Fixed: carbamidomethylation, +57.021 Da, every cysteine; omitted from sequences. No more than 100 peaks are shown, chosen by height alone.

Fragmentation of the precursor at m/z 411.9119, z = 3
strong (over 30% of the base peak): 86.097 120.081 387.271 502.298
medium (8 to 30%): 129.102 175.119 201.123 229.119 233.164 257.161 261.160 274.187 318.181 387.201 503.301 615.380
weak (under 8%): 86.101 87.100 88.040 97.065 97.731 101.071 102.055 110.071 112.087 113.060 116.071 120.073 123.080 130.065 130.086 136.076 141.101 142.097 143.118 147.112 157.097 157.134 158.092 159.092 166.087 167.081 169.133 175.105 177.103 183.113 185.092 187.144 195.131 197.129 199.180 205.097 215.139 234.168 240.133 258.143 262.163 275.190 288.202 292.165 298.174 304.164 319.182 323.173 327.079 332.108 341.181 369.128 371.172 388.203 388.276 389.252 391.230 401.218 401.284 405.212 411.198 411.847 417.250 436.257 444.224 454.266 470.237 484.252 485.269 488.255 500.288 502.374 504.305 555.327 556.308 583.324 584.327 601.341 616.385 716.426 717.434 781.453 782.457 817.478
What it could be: {"IFGVTTLDIVR": 0.99}
Explained intensity: 80% | Bonds covered: 9 of 10 | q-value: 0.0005 | Source protein: Malate dehydrogenase, mitochondrial (Mdh2, P08249) | Species: Mus musculus | Residues whose order the peaks leave open: I1-F2
Assigned peaks: 175.119 = y1 +R; 274.187 = y2 +V; 387.271 = y3 +I; 502.298 = y4 +D; 615.380 = y5 +L; 716.426 = y6 +T; 817.478 = y7 +T; 261.160 = b2 +IF; 318.181 = b3 +G; 417.250 = b4 +V; 158.092 = y1-NH3; 257.161 = y2-NH3; 485.269 = y4-NH3; 500.288 = b5-H2O; 233.164 = a2; 389.252 = a4; 129.102 = int(GV-CO); 157.097 = int(GV); 177.103 = int(FG-CO); 183.113 = int(VT-H2O); 187.144 = int(TL-CO); 197.129 = int(TL-H2O); 201.123 = int(VT); 205.097 = int(FG); 215.139 = int(TL); 229.119 = int(LD); 240.133 = int(GVT-H2O); 258.143 = int(GVT); 304.164 = int(FGV); 405.212 = int(FGVT); 86.097 = L/I immonium; 88.040 = D immonium; 112.087 = R-NH3 immonium; 120.081 = F immonium; 87.100 = L/I immonium iso1; 234.168 = a2 iso1; 262.163 = b2 iso1; 275.190 = y2 iso1; 319.182 = b3 iso1; 388.276 = y3 iso1; 503.301 = y4 iso1; 504.305 = y4 iso2; 616.385 = y5 iso1; 717.434 = y6 iso1

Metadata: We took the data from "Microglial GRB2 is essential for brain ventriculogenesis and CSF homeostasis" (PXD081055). The biological source of the sample is Mus musculus. The study asks how loss of the adaptor protein GRB2 in microglia affects brain development and cerebrospinal fluid homeostasis. Whole brains from control (Grb2 fl/fl) mice and hydrocephalic mice with microglia-specific Grb2 deletion (Cx3cr1-Cre Grb2 fl/fl) were compared by label-free proteomics. Sample details: material: whole brain; genotype: wild type (Grb2 fl/fl control). Protease used: trypsin. Measured on Q Exactive Plus (HCD).